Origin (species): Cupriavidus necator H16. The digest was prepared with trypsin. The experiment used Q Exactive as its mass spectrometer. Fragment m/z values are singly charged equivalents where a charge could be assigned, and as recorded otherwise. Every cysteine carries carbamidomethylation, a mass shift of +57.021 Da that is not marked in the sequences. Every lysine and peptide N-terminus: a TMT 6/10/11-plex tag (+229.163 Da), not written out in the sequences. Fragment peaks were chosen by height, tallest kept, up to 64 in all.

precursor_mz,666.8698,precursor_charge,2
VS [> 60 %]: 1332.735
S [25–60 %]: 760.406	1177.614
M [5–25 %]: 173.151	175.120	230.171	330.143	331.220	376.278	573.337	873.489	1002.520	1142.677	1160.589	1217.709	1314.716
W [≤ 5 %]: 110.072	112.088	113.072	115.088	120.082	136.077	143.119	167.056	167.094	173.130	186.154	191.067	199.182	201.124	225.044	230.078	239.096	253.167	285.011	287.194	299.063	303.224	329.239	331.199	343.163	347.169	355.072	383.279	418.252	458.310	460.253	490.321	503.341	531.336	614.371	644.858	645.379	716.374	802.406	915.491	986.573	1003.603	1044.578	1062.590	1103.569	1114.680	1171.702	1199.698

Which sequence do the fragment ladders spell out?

Precursor m/z 666.8698, charge 2+, neutral mass 1331.725 Da.

Reading from the C-terminal end, the y series starts at water plus a proton (19.018):
y2 191.067: +172.049 = a gap that may be D + G (this step gives no order)
y3 347.169: +156.102 = R
y4 460.253: +113.084 = L/I
y5 573.337: +113.084 = L/I
y7 802.406: +229.069 = a gap that may be D + N (this step gives no order)
y8 915.491: +113.085 = L/I
y9 1002.520: +87.029 = S
Beyond the last y ion, up to the whole peptide (MH+): 330.21 = T with the terminal +229.16

b ions read from the N-terminal end; the starting point is a proton (1.007):
b1 331.220: +330.213 = T with the terminal +229.16
b2 418.252: +87.032 = S
b3 531.336: +113.084 = L/I
b4 645.379: +114.043 = N
b5 760.406: +115.027 = D
b6 873.489: +113.083 = L/I
b7 986.573: +113.084 = L/I
b8 1142.677: +156.104 = R
b9 1199.698: +57.021 = G
End of the b ladder to MH+ - H2O: 115.02 = D

The spectrum is assigned to TSLNDLLRGD, calculated mass 1331.725 Da. The ladders do not distinguish L from I.

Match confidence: 0.99
What each peak is: 112.088 = imm R-NH3, 191.067 = y2+, 230.171 = whole tag, 303.224 = a1+, 330.143 = y3-NH3+, 331.220 = b1+, 343.163 = internal LND, 347.169 = y3+, 383.279 = internal LLR, 418.252 = b2+, 460.253 = y4+, 503.341 = a3+, 531.336 = b3+, 573.337 = y5+, 645.379 = b4+, 760.406 = b5+, 802.406 = y7+, 873.489 = b6+, 915.491 = y8+, 986.573 = b7+, 1002.520 = y9+, 1114.680 = a8+, 1142.677 = b8+, 1171.702 = a9+, 1199.698 = b9+, 1332.735 = p+